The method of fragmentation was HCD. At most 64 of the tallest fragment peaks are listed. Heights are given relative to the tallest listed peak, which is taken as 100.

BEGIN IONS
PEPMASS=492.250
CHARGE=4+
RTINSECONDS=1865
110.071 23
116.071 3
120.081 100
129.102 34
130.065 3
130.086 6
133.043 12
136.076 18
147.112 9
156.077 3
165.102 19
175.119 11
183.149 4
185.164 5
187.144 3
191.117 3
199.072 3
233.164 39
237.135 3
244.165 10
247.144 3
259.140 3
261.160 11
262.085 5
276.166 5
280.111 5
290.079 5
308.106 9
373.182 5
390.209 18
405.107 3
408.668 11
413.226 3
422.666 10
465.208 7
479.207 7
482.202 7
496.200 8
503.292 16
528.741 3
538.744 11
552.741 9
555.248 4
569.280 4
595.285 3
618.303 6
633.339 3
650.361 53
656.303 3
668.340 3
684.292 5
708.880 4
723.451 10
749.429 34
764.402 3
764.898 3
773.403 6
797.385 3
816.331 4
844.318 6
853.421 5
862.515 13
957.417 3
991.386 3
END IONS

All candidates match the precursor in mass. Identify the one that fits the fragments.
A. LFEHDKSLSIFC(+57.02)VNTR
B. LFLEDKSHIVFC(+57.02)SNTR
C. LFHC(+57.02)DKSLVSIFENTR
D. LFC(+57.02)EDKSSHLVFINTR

Answer D: LFC(+57.02)EDKSSHLVFINTR.

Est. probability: 0.99
Explained peaks:
175.119: y1
276.166: y2
390.209: y3
503.292: y4
650.361: y5
749.429: y6
862.515: y7
708.880: y12^2+
773.403: y13^2+
853.421: y14^2+
569.280: y14^3+
618.303: y15^3+
261.160: b2
552.741: b9^2+
259.140: y2-NH3
373.182: y3-NH3
633.339: y5-NH3
764.402: y13-H2O^2+
233.164: a2
247.144: int(VF)
262.085: int(C(+57.02)E-CO)
280.111: int(FC(+57.02)-CO)
290.079: int(C(+57.02)E)
308.106: int(FC(+57.02))
405.107: int(C(+57.02)ED)
110.071: imm(H)
120.081: imm(F)
133.043: imm(C(cam))
764.898: y13-H2O^2+ 13C